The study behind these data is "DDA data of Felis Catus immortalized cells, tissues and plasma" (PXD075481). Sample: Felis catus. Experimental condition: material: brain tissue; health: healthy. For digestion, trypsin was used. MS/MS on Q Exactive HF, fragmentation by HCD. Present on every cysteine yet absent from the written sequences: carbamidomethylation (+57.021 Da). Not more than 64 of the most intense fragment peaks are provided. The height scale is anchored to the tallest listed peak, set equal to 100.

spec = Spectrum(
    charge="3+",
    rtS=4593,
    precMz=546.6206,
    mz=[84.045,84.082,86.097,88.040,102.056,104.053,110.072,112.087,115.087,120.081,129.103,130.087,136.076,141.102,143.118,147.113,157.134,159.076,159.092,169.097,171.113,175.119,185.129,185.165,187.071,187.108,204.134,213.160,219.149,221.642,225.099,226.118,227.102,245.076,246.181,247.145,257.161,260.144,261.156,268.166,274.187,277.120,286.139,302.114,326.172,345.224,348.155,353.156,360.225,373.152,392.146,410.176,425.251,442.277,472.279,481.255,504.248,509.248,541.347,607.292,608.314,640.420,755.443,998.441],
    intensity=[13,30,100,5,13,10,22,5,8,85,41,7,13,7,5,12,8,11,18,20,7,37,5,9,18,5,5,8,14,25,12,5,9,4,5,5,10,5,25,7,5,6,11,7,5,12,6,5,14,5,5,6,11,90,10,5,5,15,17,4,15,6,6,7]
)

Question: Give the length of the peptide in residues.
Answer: 14 amino acid residues.

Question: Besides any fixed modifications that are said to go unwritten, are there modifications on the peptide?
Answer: No modification to report.

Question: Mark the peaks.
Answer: 175.119 y1 +R, 274.187 y2 +V, 345.224 y3 +A, 442.277 y4 +P, 221.642 y4 2+, 541.347 y5 +V, 640.420 y6 +V, 755.443 y7 +D, 260.144 b2 +MK, 607.292 b5 +AEF, 998.441 b8 +FED, 257.161 y2-NH3, 425.251 y4-NH3, 268.166 int(VPA), 348.155 int(AEF), 392.146 int(FED), 84.045 imm E-H2O, 84.082 imm K-NH3, 88.040 imm D, 102.056 imm E, 104.053 imm M, 112.087 imm R-NH3, 120.081 imm F

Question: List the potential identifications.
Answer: MKAEFFEDVVPAVR
Assignment confidence: firm, 99%

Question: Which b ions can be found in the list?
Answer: b2, b5 and b8.